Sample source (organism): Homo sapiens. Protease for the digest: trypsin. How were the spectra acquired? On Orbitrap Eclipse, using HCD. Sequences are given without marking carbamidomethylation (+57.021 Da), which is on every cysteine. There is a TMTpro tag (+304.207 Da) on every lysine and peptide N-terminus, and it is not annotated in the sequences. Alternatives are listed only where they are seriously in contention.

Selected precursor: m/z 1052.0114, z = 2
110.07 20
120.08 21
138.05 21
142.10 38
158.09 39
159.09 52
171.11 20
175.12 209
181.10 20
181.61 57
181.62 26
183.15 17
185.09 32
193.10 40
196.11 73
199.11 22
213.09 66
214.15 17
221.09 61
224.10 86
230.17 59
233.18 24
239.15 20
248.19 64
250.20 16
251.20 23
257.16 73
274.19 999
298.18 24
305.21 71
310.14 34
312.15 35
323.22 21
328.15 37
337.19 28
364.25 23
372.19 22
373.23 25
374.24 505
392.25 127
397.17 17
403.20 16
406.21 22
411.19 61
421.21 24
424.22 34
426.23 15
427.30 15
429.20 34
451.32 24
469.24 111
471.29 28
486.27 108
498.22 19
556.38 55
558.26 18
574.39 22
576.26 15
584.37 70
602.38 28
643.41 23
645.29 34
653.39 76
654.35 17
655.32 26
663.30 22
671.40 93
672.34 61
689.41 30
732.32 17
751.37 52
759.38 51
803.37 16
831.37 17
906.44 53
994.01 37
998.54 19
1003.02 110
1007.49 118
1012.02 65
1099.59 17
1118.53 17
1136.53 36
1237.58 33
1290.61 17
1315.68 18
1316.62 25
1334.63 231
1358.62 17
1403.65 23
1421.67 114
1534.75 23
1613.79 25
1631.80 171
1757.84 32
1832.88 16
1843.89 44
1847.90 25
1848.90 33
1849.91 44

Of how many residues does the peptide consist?
Peptide length = 15 residues.

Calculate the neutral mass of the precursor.
Mass (neutral) 2102.008 Da, computed as (m/z − 1.00728) × 2.

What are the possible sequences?
S(ph)PLSPTETFSWPDVR [almost certain, 99%]

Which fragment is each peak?
imm F = 120.08; y1-NH3 = 158.09; imm W = 159.09; internal PT-CO = 171.11; y1 = 175.12; internal PT-H2O = 181.10; internal SP = 185.09; internal PT = 199.11; internal PD = 213.09; y2-NH3 = 257.16; y2 = 274.19; internal PLS = 298.18; tag ion = 305.21; internal PTE-H2O = 310.14; internal PDV = 312.15; internal PTE = 328.15; y3-NH3 = 372.19; internal PTET = 429.20; y4-NH3 = 469.24; b2-H3PO4 = 471.29; y4 = 486.27; internal PTETF = 576.26; b3-H3PO4 = 584.37; a3 = 654.35; y5-NH3 = 655.32; internal PTETFS = 663.30; b4-H3PO4 = 671.40; y5 = 672.34; b4-H2O = 751.37; y6 = 759.38; y7 = 906.44; b7-H3PO4 = 998.54; parent-H3PO4²⁺ = 1003.02; y8 = 1007.49; b8-H3PO4 = 1099.59; y9-H2O = 1118.53; y9 = 1136.53; y10 = 1237.58; y11-H2O = 1316.62; y11 = 1334.63; y12-H2O = 1403.65; y12 = 1421.67; y13 = 1534.75; y14-H2O = 1613.79; y14 = 1631.80

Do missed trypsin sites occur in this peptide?
None present.

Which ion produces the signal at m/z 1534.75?
Ion: y13. m/z: 1534.75. Corresponds to the last 13 residues (LSPTETFSWPDVR), charge 1+.

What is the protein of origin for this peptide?
Pleckstrin homology domain-containing family G member 3 (PLEKHG3, A1L390), residues 1037 to 1051.

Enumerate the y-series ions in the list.
y1, y2, y4, y5, y6, y7, y8, y9, y10, y11, y12, y13 and y14.